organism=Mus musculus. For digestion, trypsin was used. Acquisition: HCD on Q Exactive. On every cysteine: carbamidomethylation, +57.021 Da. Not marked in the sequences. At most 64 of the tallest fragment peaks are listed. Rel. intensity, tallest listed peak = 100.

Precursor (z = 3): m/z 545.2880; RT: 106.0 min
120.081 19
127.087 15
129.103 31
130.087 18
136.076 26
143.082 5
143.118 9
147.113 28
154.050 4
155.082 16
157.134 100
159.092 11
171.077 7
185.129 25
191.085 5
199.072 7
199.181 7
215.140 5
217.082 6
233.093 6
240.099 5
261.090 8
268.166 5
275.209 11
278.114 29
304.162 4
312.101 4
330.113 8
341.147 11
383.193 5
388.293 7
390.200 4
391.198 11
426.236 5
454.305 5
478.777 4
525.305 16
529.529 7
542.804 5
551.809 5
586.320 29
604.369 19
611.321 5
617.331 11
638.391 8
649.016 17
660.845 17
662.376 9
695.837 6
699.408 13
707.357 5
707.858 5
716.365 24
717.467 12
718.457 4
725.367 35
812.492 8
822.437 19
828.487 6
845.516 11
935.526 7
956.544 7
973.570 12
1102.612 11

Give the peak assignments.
[(147.113, "y1 +K"), (275.209, "y2 +K"), (388.293, "y3 +L"), (604.369, "y5 +SE"), (845.516, "y7 +QL"), (973.570, "y8 +Q"), (1102.612, "y9 +E"), (551.809, "y9^2+"), (617.331, "y10^2+ +M"), (660.845, "y11^2+ +S"), (725.367, "y12^2+ +E"), (185.129, "b2 +AI"), (129.103, "y1-H2O"), (130.087, "y1-NH3"), (828.487, "y7-NH3"), (956.544, "y8-NH3"), (478.777, "y8-NH3^2+"), (542.804, "y9-H2O^2+"), (716.365, "y12-H2O^2+"), (383.193, "b4-H2O"), (157.134, "a2"), (199.072, "internal-ES-H2O"), (217.082, "internal-ES"), (261.090, "internal-ME")]

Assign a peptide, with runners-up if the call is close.
AIESMEQQLSELKK (confidence 0.99)
Another precursor seems to contribute: YNILPVADGK/2 at m/z 545.30, with b2 278.114, y4 390.200, b3 391.198, y6 586.320, y7 699.408, y8 812.492